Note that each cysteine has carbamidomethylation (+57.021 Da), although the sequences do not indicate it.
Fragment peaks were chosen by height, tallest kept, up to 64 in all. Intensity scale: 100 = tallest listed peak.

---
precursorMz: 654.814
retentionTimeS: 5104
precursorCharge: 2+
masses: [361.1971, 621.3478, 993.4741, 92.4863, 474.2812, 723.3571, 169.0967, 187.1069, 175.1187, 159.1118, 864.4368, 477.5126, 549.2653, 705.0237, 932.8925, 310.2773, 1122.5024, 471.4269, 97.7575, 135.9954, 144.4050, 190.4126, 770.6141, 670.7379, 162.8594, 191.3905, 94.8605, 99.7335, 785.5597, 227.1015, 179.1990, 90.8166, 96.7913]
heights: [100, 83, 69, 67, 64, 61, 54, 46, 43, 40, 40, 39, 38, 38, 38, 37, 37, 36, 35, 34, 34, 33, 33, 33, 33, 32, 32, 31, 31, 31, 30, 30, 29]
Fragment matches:
- 175.1187: y1 +R
- 361.1971: y2 +W
- 474.2812: y3 +I
- 621.3478: y4 +F
- 864.4368: y6 +NE
- 993.4741: y7 +E
- 187.1069: b2 +VS
- 169.0967: b2-H2O
- 159.1118: a2
Possible peptides: {"VSEENEFIWR": 0.99}
Theoretical neutral mass: 1307.6146 Da
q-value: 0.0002
Protein: Peroxisomal succinyl-coenzyme A thioesterase-like (LOC115586658, A0A671YKR2)
Protein's organism: Sparus aurata
Observed mass: 1307.613 Da

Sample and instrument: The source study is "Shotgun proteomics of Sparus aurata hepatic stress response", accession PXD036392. Species of origin: Sparus aurata. Label-free shotgun proteomics of gilthead seabream liver to characterise the hepatic stress response. Three separate trials (overcrowding, repeated net handling with air exposure, and hypoxia) each compared a control group with a challenged group in triplicate tanks, with two fish sampled per tank. Protease for the digest: trypsin. The mass spectrometer was Q Exactive.